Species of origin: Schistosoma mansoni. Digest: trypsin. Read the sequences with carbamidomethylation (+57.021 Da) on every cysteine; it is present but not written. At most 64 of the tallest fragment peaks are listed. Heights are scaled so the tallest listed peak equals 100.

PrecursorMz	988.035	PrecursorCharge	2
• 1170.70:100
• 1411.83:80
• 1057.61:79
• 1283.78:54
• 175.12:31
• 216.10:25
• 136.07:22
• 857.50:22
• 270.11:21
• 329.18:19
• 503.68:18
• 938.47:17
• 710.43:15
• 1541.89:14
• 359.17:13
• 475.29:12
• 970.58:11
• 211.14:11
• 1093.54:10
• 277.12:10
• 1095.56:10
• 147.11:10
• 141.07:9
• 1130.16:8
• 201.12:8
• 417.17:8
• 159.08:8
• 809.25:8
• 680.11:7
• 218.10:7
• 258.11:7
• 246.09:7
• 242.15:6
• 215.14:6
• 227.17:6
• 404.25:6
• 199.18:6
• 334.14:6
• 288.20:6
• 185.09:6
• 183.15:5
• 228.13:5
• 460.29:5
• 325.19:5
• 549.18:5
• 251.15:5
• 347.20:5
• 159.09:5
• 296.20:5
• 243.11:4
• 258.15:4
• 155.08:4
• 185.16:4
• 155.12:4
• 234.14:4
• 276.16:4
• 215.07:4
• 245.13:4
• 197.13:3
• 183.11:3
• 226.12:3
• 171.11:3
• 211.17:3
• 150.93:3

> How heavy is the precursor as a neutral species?
Multiplying (m/z − 1.00728) by 2 gives a neutral mass of 1974.055 Da.

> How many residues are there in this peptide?
It contains 18 residues.

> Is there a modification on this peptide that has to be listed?
No.

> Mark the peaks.
- b(2)-H2O, 141.07
- b(2), 159.08
- y(1), 175.12
- internal IS-H2O, 183.11
- internal II-CO, 199.18
- internal IS, 201.12
- internal II, 227.17
- internal GAI, 242.15
- internal HL, 251.15
- internal EGA, 258.11
- b(3)-H2O, 270.11
- y(2), 276.16
- internal EF, 277.12
- internal FEG, 334.14
- y(3), 347.20
- b(4)-H2O, 417.17
- y(4), 460.29
- y(6), 710.43
- y(7), 857.50
- y(8), 970.58
- y(9), 1057.61
- y(10), 1170.70
- y(11), 1283.78
- y(13), 1411.83

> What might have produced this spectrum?
1. GTEFEGAIISLFHLLATR | very strong

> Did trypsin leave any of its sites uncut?
No missed cleavages.

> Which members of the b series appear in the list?
b2.

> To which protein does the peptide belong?
Putative preprotein translocase secy subunit (Sec61) (G4VHS1), residues 206 to 223.

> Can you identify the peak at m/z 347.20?
The ion y(3) accounts for m/z 347.20: the last 3 residues (ATR), charge 1+.